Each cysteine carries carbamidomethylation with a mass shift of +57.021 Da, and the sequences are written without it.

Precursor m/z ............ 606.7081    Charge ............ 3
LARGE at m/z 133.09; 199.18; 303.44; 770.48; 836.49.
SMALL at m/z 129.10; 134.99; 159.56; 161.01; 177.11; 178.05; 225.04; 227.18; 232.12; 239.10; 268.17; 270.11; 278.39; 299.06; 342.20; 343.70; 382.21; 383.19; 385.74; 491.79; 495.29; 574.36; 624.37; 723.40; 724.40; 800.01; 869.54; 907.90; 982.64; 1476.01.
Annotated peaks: 574.36: y5 | 770.48: y7 +PV | 385.74: y7²⁺ | 869.54: y8 +V | 227.18: b2 +IL | 342.20: b3 +D | 723.40: b7 | 836.49: b8 +I | 129.10: y1-H2O | 199.18: a2 | 268.17: int PGL | 270.11: int DPG | 382.21: int PGLN | 383.19: int LDPG | 624.37: int PVADKI
ID: ILDPGLNILVPVADKIK (prob. 90%)
PTMs: none | Chemical formula: C85H148N20O23 | Cleavages seen: 7 of 16 | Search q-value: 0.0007 | Protein: Band 7 domain-containing protein (Dvir\GJ21888, B4LP02) | Position in protein: 60-76 | Organism: Drosophila virilis | Measured neutral mass: 1817.102 Da | Residues the ladder does not order: P4-N7, P11-V12, A13-K17

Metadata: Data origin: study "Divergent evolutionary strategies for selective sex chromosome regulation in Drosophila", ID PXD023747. The sample originates from Drosophila virilis. The study asks how the dosage compensation complex selects X-chromosome binding sites in Drosophila virilis compared with D. melanogaster. FLAG-tagged virilis MSL2 was affinity-purified and its interacting proteins identified by label-free mass spectrometry against FLAG-only control pull-downs, with 4 biological replicates each. FLAG pull-down; on-bead trypsin digestion, reduction, alkylation, desalting; Ultimate 3000 nanoLC, 15 cm ReproSil C18-AQ column, 50-min acetonitrile gradient; Q Exactive HF, data-dependent top-10 acquisition, label-free. Sample details: treatment: FLAG pull-down of MSL2vir-FLAG; extract: anti-FLAG affinity purification, on-bead tryptic digest. enzyme=trypsin. Recorded with HCD fragmentation (instrument: Q Exactive HF).